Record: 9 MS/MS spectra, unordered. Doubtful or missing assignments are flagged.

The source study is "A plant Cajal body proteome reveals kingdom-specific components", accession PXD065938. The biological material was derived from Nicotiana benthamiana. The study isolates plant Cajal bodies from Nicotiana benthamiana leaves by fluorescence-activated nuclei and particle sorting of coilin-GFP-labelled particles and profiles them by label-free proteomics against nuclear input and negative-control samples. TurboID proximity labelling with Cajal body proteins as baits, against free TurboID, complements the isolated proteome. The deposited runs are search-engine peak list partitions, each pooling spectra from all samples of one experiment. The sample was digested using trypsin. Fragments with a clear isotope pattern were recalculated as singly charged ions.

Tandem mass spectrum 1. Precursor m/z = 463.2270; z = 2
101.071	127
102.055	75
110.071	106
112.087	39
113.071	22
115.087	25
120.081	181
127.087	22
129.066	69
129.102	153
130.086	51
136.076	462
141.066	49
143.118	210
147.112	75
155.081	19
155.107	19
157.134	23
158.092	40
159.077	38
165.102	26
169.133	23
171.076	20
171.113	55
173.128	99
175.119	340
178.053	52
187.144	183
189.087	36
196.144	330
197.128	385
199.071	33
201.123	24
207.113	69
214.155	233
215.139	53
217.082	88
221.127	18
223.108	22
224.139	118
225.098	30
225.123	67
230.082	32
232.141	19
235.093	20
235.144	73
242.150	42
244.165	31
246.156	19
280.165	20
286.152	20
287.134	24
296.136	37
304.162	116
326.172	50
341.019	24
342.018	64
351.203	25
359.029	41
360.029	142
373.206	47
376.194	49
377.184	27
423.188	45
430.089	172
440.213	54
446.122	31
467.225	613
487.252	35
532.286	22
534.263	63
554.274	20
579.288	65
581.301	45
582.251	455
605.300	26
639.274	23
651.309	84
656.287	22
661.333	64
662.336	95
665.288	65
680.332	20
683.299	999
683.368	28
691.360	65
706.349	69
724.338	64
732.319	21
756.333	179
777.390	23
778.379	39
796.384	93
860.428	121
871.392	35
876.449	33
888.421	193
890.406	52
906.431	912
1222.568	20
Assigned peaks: y1 +R (175.12), y2 +E (304.16), y3 +Y (467.23), y4 +D (582.25), y5 +T (683.30), y6 +L (796.38), b2 +QL (242.15), y1-NH3 (158.09), y2-H2O (286.15), y2-NH3 (287.13), y5-H2O (665.29), y6-H2O (778.38), b2-H2O (224.14), b2-NH3 (225.12), b3-NH3 (326.17), b4-H2O (440.21), b6-H2O (732.32), a1 (101.07), a2 (214.16), imm(E) (102.06), imm(R-NH3) (112.09), imm(Y) (136.08)
Peptide call: QLTDYER selected as M+1
Confidence: 99%
Matched intensity: 41%
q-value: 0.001
Precursor neutral mass: 924.439 Da (M+1 peak)

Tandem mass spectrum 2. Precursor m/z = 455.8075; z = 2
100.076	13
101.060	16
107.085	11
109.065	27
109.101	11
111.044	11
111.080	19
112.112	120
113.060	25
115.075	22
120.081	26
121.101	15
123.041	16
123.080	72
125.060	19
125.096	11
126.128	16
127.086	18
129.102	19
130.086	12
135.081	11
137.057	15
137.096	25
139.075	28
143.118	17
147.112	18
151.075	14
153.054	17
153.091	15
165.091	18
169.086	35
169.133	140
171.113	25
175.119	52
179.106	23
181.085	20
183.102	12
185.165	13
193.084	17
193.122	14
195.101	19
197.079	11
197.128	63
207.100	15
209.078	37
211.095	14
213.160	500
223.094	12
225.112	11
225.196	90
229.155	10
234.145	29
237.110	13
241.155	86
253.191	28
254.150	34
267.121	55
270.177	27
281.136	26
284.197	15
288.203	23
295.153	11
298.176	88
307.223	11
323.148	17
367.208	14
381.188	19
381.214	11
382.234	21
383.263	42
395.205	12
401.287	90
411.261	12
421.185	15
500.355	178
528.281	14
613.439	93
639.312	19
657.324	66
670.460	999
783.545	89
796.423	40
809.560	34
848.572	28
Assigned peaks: y1 +R (175.12), y2 +L (288.20), y3 +L (401.29), y4 +V (500.36), y5 +L (613.44), y5²⁺ (307.22), y6 +G (670.46), y7 +L (783.55), b2 +[Delta:H(2)C(2)]-TL (241.16), b3 +G (298.18), b4 +L (411.26), a1 (100.08), a2 (213.16), a3 (270.18), a4 (383.26), int(LG-CO) (143.12), int(LG) (171.11), int(LGL) (284.20)
Peptide call: [Delta:H(2)C(2)]-TLGLVLLR
Confidence: 85%
Matched intensity: 58%
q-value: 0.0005
Precursor neutral mass: 909.600 Da

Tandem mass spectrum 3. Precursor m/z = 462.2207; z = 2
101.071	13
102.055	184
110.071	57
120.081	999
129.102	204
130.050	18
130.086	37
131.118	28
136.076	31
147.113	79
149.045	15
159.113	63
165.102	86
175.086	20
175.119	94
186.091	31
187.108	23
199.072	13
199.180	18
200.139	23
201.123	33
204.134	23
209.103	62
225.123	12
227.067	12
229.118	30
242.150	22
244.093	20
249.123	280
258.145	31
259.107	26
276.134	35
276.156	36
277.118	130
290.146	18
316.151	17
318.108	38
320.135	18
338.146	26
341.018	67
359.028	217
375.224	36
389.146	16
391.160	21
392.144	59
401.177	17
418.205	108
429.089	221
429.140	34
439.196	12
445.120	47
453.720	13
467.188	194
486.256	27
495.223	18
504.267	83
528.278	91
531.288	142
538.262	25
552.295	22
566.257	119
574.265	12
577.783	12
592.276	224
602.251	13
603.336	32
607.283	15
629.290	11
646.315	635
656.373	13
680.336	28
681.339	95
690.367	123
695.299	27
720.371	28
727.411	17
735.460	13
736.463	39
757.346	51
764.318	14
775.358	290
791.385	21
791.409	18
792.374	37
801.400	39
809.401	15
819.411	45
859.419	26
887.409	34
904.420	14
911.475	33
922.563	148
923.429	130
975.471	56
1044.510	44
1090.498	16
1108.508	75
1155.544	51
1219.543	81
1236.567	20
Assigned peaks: y1 +R (175.12), y2 +D (290.15), y3 +Q (418.21), y4 +I (531.29), y5 +D (646.32), y6 +E (775.36), b2 +FE (277.12), b3 +D (392.14), y3-NH3 (401.18), y5-NH3 (629.29), y6-H2O (757.35), b2-H2O (259.11), a2 (249.12), int(DI-CO) (201.12), int(DI) (229.12), int(IQ) (242.15), int(QD) (244.09), imm(Q) (101.07), imm(E) (102.06), imm(F) (120.08)
Peptide call: FEDIQDR selected as M+1
Confidence: 99%
Matched intensity: 45%
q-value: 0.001
Precursor neutral mass: 922.427 Da (M+1 peak)

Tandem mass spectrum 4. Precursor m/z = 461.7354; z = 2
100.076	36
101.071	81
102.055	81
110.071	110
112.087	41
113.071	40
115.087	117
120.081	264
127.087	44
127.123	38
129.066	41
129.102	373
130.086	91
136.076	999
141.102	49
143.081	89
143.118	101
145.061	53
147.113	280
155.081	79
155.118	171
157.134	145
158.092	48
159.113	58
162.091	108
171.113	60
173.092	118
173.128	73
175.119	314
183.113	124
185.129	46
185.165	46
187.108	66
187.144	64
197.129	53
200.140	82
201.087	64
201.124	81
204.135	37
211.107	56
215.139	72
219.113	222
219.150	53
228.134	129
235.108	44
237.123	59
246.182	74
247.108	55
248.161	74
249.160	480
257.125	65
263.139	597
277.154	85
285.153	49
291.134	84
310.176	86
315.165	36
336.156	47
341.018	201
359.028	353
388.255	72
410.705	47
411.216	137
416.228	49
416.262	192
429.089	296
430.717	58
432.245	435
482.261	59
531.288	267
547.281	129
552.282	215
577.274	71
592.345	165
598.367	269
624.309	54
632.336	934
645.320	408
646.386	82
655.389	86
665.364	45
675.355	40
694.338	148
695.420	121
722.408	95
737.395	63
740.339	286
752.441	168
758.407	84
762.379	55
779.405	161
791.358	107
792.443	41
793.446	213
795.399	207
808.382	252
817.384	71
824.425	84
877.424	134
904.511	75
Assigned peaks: y1 +K (147.11), y2 +T (248.16), y4 +PS (432.25), y6 +FD (694.34), y7 +N (808.38), b2 +IN (228.13), y1-H2O (129.10), y1-NH3 (130.09), y7-NH3 (791.36), b2-NH3 (211.11), a2 (200.14), imm(F) (120.08)
Peptide call: INFDPSTK selected as M+1
Confidence: 90%
Matched intensity: 16%
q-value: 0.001
Precursor neutral mass: 921.456 Da (M+1 peak)

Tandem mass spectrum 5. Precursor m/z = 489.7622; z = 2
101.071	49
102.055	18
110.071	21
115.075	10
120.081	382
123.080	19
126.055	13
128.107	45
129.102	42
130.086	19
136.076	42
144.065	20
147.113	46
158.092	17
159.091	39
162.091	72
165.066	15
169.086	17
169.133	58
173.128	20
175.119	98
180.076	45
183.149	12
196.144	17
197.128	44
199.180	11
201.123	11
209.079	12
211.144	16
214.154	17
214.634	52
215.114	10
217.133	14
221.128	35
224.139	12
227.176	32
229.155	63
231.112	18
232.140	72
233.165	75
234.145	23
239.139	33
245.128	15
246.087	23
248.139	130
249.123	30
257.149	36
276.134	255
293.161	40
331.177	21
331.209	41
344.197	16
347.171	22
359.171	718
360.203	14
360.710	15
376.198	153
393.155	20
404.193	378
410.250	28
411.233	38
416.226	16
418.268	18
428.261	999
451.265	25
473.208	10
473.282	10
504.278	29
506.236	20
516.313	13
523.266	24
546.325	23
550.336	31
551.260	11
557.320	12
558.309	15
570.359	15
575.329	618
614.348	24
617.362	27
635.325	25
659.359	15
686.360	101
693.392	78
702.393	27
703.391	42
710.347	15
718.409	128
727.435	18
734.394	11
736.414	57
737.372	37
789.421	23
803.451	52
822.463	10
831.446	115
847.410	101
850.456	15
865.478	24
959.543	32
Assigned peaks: y1 +R (175.12), y2 +G (232.14), y3 +V (331.21), y4 +P (428.26), y4²⁺ (214.63), y5 +F (575.33), y6 +Q (703.39), y7 +F (850.46), b3 +AGF (276.13), b4 +Q (404.19), b5 +F (551.26), y1-NH3 (158.09), y2-NH3 (215.11), y4-H2O (410.25), y4-NH3 (411.23), y5-NH3 (558.31), y6-NH3 (686.36), a2 (101.07), a3 (248.14), a4 (376.20), a5 (523.27), int(PV-CO) (169.13), int(PV) (197.13), int(FP-CO) (217.13), int(FP) (245.13), int(FPV) (344.20), imm(F) (120.08)
Peptide call: AGFQFPVGR
Confidence: 75%
Precursor neutral mass: 977.510 Da

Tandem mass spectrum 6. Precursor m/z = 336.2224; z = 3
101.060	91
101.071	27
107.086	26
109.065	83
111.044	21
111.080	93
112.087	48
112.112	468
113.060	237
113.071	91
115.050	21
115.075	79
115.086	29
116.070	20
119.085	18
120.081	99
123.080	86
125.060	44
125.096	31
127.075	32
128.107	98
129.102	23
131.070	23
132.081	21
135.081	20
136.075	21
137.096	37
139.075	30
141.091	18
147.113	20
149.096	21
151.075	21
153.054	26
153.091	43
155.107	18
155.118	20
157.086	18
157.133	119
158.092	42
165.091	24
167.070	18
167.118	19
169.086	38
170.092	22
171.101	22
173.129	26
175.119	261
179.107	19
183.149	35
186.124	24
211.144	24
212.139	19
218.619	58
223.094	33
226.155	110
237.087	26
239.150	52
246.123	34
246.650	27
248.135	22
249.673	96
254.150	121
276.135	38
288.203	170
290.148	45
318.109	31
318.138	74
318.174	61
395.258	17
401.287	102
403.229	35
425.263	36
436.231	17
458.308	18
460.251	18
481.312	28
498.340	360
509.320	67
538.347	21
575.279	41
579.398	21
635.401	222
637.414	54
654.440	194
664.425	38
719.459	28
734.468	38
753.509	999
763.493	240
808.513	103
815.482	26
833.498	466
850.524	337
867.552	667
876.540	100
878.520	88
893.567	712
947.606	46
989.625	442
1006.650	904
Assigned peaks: y1 +R (175.12), y2 +L (288.20), y3 +L (401.29), y4 +P (498.34), y4²⁺ (249.67), y5 +R (654.44), y6 +V (753.51), y7 +N (867.55), b2 +[Delta:H(2)C(2)]-LN (254.15), b4 +VR (509.32), b6 +PL (719.46), y1-NH3 (158.09), y4-NH3 (481.31), y5-NH3 (637.41), y7-NH3 (850.52), b4-NH3²⁺ (246.65), a1 (112.11), a2 (226.16), parent (1006.65), int(PL-CO) (183.15), int(PL) (211.14), imm(R-NH3) (112.09)
Peptide call: [Delta:H(2)C(2)]-LNVRPLLR
Confidence: 80%
Precursor neutral mass: 1005.645 Da

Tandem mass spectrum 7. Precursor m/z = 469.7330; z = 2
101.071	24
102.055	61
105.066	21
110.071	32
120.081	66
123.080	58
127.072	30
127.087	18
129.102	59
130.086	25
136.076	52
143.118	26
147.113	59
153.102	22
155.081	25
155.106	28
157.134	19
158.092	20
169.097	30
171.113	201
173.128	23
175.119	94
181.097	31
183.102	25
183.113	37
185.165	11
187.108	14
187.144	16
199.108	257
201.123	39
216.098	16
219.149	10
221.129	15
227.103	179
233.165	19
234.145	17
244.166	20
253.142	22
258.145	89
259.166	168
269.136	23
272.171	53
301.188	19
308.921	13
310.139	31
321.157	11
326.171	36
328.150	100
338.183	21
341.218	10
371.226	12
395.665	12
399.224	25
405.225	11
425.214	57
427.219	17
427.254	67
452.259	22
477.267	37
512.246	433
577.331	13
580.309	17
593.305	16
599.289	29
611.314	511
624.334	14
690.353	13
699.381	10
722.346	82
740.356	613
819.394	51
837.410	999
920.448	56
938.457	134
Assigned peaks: y1 +R (175.12), y2 +Y (338.18), y3 +S (425.21), y4 +S (512.25), y5 +V (611.31), y6 +E (740.36), y7 +P (837.41), b2 +TP (199.11), b3 +E (328.15), b4 +V (427.22), y1-NH3 (158.09), y2-NH3 (321.16), y5-H2O (593.31), y6-H2O (722.35), y7-H2O (819.39), b2-H2O (181.10), b3-H2O (310.14), a2 (171.11), a4 (399.22), parent (938.46), int(VS-H2O) (169.10), int(VS) (187.11), int(PE) (227.10), int(PEV) (326.17), imm(E) (102.06), imm(Y) (136.08)
Peptide call: TPEVSSYR
Confidence: 99%
Matched intensity: 74%
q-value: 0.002
Precursor neutral mass: 937.451 Da

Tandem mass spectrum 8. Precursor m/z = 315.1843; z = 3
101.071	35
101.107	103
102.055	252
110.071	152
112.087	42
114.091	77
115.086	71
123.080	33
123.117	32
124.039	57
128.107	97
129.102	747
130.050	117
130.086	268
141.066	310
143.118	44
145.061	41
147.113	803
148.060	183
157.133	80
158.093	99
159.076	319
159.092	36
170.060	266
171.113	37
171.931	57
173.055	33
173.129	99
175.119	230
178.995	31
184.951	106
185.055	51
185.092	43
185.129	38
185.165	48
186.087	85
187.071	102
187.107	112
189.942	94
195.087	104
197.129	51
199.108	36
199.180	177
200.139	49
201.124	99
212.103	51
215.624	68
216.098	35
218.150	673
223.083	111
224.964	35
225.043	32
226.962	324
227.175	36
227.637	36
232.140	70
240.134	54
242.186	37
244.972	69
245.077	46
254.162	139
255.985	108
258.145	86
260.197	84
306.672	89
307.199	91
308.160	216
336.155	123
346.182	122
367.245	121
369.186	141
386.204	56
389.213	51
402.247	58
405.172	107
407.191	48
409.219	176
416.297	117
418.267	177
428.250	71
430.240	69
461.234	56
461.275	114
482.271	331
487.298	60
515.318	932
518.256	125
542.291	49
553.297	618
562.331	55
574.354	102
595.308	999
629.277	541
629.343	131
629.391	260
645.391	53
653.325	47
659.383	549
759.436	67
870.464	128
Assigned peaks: none made
Peptide call: no confident match
Precursor neutral mass: 942.531 Da

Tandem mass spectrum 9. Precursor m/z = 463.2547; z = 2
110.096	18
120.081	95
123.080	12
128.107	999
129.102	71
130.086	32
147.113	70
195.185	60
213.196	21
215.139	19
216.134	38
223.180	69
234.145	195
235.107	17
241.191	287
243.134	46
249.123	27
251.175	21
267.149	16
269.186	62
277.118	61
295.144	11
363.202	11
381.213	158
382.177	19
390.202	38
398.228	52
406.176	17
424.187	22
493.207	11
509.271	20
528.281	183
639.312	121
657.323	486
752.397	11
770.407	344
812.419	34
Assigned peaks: y1 +K (147.11), y2 +S (234.15), y3 +F (381.21), y4 +F (528.28), y5 +E (657.32), y6 +L (770.41), b2 +[Acetyl]-LL (269.19), b3 +E (398.23), y1-H2O (129.10), y1-NH3 (130.09), y2-H2O (216.13), y3-H2O (363.20), y5-H2O (639.31), y6-H2O (752.40), b2-H2O (251.18), a1 (128.11), a2 (241.19), int(LE-CO) (215.14), int(FS) (235.11), int(LE) (243.13), int(EF-CO) (249.12), int(FF-CO) (267.15), int(EF) (277.12), int(FF) (295.14), int(FFS) (382.18), int(LEF) (390.20), int(EFF-H2O) (406.18), int(EFF) (424.19), imm(F) (120.08)
Peptide call: [Acetyl]-LLEFFSK
Confidence: 85%
Matched intensity: 93%
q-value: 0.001
Precursor neutral mass: 924.495 Da